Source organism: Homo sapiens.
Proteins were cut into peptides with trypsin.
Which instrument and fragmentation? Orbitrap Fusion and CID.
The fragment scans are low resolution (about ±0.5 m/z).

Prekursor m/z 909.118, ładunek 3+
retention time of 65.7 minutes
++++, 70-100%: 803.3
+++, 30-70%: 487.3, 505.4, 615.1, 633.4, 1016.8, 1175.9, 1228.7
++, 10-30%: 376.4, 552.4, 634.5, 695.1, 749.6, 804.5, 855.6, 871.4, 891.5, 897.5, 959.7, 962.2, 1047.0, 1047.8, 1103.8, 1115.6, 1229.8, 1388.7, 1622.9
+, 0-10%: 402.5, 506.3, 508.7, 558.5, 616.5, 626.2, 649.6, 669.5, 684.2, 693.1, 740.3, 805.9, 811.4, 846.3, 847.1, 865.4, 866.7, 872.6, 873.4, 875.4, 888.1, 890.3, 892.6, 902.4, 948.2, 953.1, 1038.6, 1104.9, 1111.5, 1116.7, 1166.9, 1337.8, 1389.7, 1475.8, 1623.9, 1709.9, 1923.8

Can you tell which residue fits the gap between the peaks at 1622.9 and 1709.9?
The step is 87.0; serine (S) has residue mass 87.0 and matches it.

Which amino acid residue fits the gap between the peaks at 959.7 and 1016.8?
The interval measures 57.1 and matches glycine (G), residue mass 57.0.

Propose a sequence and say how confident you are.
[TMT6plex]-QEPGTEDEIC[Carbamidomethyl]SFSGGVK[Acetyl]QEK[TMT6plex] (99%)

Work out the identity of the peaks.
376.4 -> y1, 505.4 -> y2, 633.4 -> y3, 402.5 -> y4 2+, 959.7 -> y6, 1016.8 -> y7, 1103.8 -> y8, 552.4 -> y8 2+, 626.2 -> y9 2+, 1337.8 -> y10, 669.5 -> y10 2+, 749.6 -> y11 2+, 805.9 -> y12 2+, 487.3 -> b2, 1115.6 -> b8, 1228.7 -> b9, 615.1 -> b9 2+, 1388.7 -> b10, 695.1 -> b10 2+, 1475.8 -> b11, 1622.9 -> b12, 1709.9 -> b13, 855.6 -> b13 2+, 962.2 -> b16 2+, 1047.0 -> b17 2+, 1175.9 -> b19 2+, 616.5 -> y3-NH3, 803.3 -> b12-H2O 2+, 953.1 -> b16-H2O 2+, 506.3 -> y2 M+1, 634.5 -> y3 M+1, 1104.9 -> y8 M+1, 1116.7 -> b8 M+1, 1229.8 -> b9 M+1, 1389.7 -> b10 M+1, 1623.9 -> b12 M+1